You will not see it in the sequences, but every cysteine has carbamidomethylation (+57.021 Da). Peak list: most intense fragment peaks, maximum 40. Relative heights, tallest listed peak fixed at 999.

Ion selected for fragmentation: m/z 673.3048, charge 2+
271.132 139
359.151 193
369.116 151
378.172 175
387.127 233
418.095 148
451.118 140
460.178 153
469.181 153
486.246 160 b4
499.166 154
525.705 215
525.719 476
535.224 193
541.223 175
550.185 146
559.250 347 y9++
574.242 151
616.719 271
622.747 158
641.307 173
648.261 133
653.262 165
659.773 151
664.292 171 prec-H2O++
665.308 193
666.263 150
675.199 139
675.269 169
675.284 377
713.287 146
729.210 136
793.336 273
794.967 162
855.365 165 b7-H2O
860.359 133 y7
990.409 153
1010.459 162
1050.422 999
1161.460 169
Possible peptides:
1) LDKEEEENPDK | unlikely, 30%
2) something else | likely, 70%

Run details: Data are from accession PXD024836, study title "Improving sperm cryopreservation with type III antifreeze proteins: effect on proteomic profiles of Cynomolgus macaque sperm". Experimental condition: organism: Macaca fascicularis; material: sperm. Proteolysis was carried out with trypsin. Source instrument: timsTOF Pro.